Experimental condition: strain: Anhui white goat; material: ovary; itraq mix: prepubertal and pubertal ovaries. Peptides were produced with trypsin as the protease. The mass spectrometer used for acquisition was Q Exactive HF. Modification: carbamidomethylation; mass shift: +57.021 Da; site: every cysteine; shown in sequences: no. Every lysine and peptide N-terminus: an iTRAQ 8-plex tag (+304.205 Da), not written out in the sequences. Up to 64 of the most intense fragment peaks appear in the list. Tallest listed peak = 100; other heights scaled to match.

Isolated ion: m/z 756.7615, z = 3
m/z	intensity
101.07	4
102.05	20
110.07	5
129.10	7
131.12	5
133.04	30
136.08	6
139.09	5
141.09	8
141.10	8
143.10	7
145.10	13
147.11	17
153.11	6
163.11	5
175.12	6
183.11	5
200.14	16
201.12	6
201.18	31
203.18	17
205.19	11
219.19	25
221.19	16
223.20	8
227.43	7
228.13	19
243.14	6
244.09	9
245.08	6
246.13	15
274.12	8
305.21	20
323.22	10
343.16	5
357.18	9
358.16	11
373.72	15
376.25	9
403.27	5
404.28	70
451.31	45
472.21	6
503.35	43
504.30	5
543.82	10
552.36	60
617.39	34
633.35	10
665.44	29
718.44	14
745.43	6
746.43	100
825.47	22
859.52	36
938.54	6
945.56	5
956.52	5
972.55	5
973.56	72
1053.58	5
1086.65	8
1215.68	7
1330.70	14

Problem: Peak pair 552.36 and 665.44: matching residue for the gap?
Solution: A difference of 113.08 is observed; it matches leucine or isoleucine (L/I), residue mass 113.08.

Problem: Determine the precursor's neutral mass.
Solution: From (m/z − 1.00728) × 3 we get 2267.263 Da.

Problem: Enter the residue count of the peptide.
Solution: A total of 14 residues.

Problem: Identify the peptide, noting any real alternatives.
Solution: VVNEINIEDLCLTK
Reliability: near certain

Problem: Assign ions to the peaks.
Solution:
b4 746.43
b6 973.56
b1 404.28
y2 552.36
y1 451.31
b2 503.35
b5 859.52
b3 617.39
Imm-C(cam) 133.04
y3 665.44
y4 825.47
tag ion 305.21
Imm-E 102.05
int. IN 228.13
int. IN-CO 200.14
int. LC-CO 246.13
b9 1330.70
int. NE 244.09
int. NEI 357.18
int. LC 274.12
b7 1086.65
b8 1215.68
int. ED 245.08
b6-NH3 956.52
y6 1053.58
a6 945.56

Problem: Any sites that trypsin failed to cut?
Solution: Zero missed sites.

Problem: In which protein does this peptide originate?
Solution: CDGSH iron-sulfur domain-containing protein 2 (A0A8C2NSM8), residues 240 to 253; the same sequence is also encoded elsewhere (other genes: 2).

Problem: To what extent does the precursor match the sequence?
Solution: The calculated value is m/z 756.7625, and the resulting error is -1.3 ppm.